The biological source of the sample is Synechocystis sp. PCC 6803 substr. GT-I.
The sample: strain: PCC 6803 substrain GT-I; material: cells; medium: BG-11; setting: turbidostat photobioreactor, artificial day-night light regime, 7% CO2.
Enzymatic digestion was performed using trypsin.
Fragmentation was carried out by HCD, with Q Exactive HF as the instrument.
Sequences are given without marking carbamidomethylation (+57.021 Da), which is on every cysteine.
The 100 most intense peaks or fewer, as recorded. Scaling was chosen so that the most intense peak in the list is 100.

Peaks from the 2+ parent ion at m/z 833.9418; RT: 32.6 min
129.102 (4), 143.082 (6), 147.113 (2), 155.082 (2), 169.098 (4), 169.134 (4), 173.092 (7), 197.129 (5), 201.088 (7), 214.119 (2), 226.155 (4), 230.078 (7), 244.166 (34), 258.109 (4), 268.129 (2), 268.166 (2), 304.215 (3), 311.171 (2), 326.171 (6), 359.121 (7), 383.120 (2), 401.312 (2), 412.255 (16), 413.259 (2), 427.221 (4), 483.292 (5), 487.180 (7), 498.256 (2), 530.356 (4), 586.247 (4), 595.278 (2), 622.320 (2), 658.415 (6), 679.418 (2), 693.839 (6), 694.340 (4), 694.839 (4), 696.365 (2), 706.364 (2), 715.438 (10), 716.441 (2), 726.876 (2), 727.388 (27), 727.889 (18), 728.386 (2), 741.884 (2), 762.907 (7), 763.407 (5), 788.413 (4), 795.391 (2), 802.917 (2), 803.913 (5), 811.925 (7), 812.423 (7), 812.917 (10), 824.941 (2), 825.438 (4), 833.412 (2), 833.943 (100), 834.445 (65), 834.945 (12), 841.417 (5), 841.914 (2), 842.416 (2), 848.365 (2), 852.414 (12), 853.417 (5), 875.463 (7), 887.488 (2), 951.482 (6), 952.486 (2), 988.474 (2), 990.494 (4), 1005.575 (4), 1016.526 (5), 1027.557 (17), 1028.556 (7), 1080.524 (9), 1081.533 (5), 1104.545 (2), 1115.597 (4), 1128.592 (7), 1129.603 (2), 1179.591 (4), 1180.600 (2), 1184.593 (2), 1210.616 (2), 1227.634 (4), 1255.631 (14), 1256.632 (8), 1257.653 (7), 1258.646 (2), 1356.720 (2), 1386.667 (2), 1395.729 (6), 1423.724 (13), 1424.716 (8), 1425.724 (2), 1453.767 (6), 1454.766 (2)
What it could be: unassigned